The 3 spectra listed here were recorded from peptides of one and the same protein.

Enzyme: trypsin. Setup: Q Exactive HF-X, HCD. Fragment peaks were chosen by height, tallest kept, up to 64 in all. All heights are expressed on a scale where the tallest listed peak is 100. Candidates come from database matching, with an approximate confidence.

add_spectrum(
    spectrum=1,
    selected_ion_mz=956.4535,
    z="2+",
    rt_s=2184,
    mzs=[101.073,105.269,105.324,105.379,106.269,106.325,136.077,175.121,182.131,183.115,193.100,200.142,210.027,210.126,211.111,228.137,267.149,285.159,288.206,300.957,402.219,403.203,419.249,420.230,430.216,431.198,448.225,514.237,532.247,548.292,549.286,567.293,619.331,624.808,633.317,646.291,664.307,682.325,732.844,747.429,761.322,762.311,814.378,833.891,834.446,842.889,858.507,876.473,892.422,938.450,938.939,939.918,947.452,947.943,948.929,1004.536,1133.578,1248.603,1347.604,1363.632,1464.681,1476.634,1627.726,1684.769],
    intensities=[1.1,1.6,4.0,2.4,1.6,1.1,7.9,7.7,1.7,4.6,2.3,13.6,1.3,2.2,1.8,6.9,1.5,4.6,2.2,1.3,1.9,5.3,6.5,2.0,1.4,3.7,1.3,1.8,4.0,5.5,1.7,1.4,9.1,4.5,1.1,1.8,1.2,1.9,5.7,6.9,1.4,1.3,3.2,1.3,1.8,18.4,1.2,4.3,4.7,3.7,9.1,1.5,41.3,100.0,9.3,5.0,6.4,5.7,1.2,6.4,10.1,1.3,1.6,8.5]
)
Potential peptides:
  QVGYTDDEQEKAEMIR [near certain, 99%]
Explained peaks:
ion	m/z
y1	175.121
y2	288.206
y3	419.249
y4	548.292
y5	619.331
y6	747.429
y7	876.473
y8	1004.536
y9	1133.578
y9++	567.293
y10	1248.603
y10++	624.808
y11	1363.632
y11++	682.325
y12	1464.681
y12++	732.844
y13++	814.378
y14	1684.769
y14++	842.889
y15++	892.422
b2	228.137
b3	285.159
b4	448.225
b6	664.307
y3-NH3	402.219
y14-H2O++	833.891
b2-H2O	210.126
b2-NH3	211.111
b3-H2O	267.149
b4-H2O	430.216
b4-NH3	431.198
b5-NH3	532.247
b6-H2O	646.291
b7-H2O	761.322
b7-NH3	762.311
b13-NH3	1476.634
a1	101.073
a2	200.142
a4	420.230
parent-H2O++	947.452
parent-NH3++	947.943
Imm-Y	136.077

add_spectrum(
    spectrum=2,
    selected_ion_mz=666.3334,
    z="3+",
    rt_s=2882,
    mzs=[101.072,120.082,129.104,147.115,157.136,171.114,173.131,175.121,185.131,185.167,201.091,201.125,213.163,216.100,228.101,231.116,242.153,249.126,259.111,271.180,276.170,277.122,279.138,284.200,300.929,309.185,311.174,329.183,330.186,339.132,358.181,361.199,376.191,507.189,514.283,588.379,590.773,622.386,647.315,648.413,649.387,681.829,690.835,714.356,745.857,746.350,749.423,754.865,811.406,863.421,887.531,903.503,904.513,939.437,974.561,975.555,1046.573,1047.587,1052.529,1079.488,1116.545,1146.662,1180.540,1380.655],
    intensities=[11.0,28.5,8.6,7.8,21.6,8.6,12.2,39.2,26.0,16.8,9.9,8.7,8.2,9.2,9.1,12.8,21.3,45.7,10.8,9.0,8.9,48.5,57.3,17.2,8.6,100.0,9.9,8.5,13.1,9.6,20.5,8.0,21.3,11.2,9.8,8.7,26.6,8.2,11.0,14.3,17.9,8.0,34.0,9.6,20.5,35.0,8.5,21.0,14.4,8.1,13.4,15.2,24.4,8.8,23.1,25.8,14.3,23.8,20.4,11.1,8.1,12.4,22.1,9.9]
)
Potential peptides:
  EFVIQSITDTTM(+15.99)TTHTR [near certain, 99%]
Explained peaks:
ion	m/z
y1	175.121
y2	276.170
y4	514.283
y7	863.421
y9	1079.488
y10	1180.540
y10++	590.773
y11++	647.315
y12	1380.655
y12++	690.835
y13++	754.865
y14++	811.406
b2	277.122
b3	376.191
y10-CH4SO	1116.545
y12-H2O++	681.829
y13-H2O++	745.857
y13-NH3++	746.350
b2-H2O	259.111
b3-H2O	358.181
a2	249.126
int SI-CO	173.131
int VI-CO	185.167
int SI	201.125
int VI	213.163
int QS	216.100
int IQ	242.153
int IQS-H2O	311.174
int IQS	329.183
Imm-Q	101.072
Imm-F	120.082

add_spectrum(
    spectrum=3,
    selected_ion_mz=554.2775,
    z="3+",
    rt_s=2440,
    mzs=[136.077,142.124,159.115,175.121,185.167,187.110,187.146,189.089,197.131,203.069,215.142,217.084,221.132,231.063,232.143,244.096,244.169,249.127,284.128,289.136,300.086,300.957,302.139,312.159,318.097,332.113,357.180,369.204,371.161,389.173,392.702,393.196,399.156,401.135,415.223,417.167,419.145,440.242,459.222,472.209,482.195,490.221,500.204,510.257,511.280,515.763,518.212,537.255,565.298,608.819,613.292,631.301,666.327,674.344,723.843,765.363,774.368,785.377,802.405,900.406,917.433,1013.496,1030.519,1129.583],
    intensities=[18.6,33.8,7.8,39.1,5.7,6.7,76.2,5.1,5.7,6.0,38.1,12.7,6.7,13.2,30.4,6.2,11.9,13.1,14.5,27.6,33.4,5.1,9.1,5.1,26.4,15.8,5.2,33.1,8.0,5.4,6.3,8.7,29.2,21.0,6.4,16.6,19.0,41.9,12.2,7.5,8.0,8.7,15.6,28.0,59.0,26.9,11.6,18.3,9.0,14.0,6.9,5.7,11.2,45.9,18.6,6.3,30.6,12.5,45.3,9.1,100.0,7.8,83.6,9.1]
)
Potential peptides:
  ITDDSVIDQYAAHGR [near certain, 99%]
Explained peaks:
ion	m/z
y1	175.121
y2	232.143
y3	369.204
y4	440.242
y5	511.280
y6	674.344
y7	802.405
y8	917.433
y8++	459.222
y9	1030.519
y9++	515.763
y10	1129.583
y10++	565.298
y11++	608.819
y12++	666.327
y13++	723.843
y14++	774.368
b2	215.142
b6	631.301
y7-NH3	785.377
y7-NH3++	393.196
y8-NH3	900.406
y9-NH3	1013.496
y14-H2O++	765.363
b2-H2O	197.131
b3-H2O	312.159
b6-H2O	613.292
a2	187.146
int SV-CO	159.115
int SV	187.110
int TD-CO	189.089
int DS	203.069
int TD	217.084
int DD	231.063
int DQ	244.096
int DSV-H2O	284.128
int DDS-H2O	300.086
int DSV	302.139
int DDS	318.097
int TDD	332.113
int IDQ	357.180
int DSVI	415.223
int DDSV	417.167
int TDDS	419.145
Imm-Y	136.077

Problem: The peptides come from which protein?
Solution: Glycoside hydrolase family 65 protein (KII88_08555, A0AB35G164, Leuconostoc gelidum).

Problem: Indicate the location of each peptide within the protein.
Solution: EFVIQSITDTTMTTHTR (185-201), ITDDSVIDQYAAHGR (225-239), QVGYTDDEQEKAEMIR (530-545).

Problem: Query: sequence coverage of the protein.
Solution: In residues: 48 of 790, or 6%.